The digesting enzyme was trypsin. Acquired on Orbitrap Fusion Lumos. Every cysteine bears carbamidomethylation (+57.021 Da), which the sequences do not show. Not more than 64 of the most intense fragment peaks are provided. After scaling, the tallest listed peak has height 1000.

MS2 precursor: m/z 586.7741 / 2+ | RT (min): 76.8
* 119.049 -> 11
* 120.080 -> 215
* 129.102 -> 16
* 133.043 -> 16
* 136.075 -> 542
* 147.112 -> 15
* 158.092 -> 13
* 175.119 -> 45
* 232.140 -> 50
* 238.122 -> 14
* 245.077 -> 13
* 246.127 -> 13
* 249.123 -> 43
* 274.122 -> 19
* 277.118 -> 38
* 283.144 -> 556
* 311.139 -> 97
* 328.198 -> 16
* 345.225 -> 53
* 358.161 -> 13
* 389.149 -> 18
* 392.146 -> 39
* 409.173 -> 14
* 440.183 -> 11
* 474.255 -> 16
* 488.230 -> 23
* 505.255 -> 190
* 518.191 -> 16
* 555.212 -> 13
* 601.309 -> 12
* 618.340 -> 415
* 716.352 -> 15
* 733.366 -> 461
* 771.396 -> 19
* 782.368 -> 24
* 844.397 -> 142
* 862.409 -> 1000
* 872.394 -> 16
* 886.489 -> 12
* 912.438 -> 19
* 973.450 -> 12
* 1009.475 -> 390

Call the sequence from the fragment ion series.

Precursor m/z 586.7741 at 2+ works out to 1171.534 Da neutral mass.

y series read C-terminus first; origin at water plus a proton (19.018):
y1 175.119: +156.101 = R
y2 232.140: +57.021 = G
y3 345.225: +113.085 = L/I
y4 505.255: +160.030 = C(+57.02)
y5 618.340: +113.085 = L/I
y6 733.366: +115.026 = D
y7 862.409: +129.043 = E
y8 1009.475: +147.066 = F
From the last y ion up to MH+: 163.07 = Y

Starting from a proton (1.007), the b series reads from the N-terminus:
b2 311.139: +310.132 = a gap (could be F + Y, in either order)
b3 440.183: +129.044 = E
b4 555.212: +115.029 = D

The matched peptide reads YFEDLCLGR and has a calculated mass of 1171.533 Da. The mass differences alone cannot distinguish L from I.

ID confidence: very high, 99%
Ions assigned: {"immonium F": 120.08, "immonium C(cam)": 133.04, "immonium Y": 136.08, "y1-NH3": 158.09, "y1": 175.12, "y2": 232.14, "int(ED)": 245.08, "int(LC-CO)": 246.13, "int(FE-CO)": 249.12, "int(LC)": 274.12, "int(FE)": 277.12, "a2": 283.14, "b2": 311.14, "y3-NH3": 328.20, "y3": 345.23, "int(EDL)": 358.16, "int(DLC)": 389.15, "int(FED)": 392.15, "b3": 440.18, "y4-NH3": 488.23, "y4": 505.26, "int(EDLC)": 518.19, "b4": 555.21, "y5-NH3": 601.31, "y5": 618.34, "y6": 733.37, "y7-H2O": 844.40, "y7": 862.41, "y8": 1009.48}